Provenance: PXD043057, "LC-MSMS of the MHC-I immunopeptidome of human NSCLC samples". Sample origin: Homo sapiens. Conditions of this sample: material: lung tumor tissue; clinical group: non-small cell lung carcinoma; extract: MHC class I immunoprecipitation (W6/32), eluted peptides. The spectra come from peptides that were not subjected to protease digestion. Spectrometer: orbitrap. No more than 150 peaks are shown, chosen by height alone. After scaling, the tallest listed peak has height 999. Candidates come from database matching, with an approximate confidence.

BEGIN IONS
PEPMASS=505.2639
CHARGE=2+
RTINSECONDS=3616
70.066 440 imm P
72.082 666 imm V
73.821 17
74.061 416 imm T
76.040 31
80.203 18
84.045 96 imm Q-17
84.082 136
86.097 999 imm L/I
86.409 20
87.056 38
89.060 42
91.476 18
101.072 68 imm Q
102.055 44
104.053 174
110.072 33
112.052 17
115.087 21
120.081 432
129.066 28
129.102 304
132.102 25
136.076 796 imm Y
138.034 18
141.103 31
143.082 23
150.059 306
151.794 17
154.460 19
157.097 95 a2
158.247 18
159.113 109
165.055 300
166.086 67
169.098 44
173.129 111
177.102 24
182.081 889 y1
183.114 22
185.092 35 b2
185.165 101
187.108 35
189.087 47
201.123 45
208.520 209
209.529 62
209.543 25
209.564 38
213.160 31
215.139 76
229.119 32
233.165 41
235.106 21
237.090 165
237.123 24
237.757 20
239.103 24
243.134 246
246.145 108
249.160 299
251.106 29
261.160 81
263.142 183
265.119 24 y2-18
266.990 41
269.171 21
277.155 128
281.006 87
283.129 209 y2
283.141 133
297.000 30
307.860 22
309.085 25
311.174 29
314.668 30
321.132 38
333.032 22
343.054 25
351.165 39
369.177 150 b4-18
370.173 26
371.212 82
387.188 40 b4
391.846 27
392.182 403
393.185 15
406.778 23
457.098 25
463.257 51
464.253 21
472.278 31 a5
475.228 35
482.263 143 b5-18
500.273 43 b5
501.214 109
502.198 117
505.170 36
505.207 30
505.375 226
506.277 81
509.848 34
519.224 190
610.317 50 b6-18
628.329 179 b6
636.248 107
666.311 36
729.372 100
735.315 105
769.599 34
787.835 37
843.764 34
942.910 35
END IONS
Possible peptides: {"SPTTIQVTY": 0.99}
Calculated monoisotopic mass: 1008.5128 Da
Intensity explained: 43%
Backbone bonds with an ion: 6 of 8
Source protein: Protein C1orf43 (C1orf43, Q9BWL3)
Observed mass: 1008.513 Da
Residues whose order the peaks leave open: S1-P2